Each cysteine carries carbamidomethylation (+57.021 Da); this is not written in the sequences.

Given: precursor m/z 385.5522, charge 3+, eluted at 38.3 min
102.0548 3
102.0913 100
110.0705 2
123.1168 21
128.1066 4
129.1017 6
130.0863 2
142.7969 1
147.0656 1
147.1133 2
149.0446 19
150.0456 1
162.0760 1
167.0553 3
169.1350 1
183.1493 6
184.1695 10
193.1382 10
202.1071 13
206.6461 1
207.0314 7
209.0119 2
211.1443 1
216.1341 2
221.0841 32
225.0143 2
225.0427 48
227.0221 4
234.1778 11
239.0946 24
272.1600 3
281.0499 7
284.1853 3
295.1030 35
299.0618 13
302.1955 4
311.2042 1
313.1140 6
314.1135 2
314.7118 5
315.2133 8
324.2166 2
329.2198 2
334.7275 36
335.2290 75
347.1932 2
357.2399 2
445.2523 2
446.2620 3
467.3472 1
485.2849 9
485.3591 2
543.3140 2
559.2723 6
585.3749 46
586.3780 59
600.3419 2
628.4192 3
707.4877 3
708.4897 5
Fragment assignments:
m/z 147.11: y1 +K
m/z 347.19: y3 +AE
m/z 446.26: y4 +V
m/z 543.31: y5 +P
m/z 272.16: y5²⁺
m/z 600.34: y6 +G
m/z 216.13: b2 +SK
m/z 329.22: b3 +I
m/z 129.10: y1-H2O
m/z 130.09: y1-NH3
m/z 311.20: b3-H2O
m/z 102.05: immonium E
Sequence: SKIPEGPVAEK 90%
Elemental formula: C51H87N13O17
Calculated monoisotopic mass: 1153.6343 Da
Intensity explained: 4%
Measured neutral mass: 1153.635 Da
Cleavage: one end was not made by the enzyme
Order not fixed by the main ion series: S1-K2, P4-E5, A9-E10

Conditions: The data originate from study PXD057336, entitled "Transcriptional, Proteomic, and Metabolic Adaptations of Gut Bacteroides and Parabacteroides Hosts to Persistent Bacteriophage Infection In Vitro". Protease for the digest: trypsin. Peptides were fragmented with HCD and the spectra were recorded on Orbitrap Exploris 480.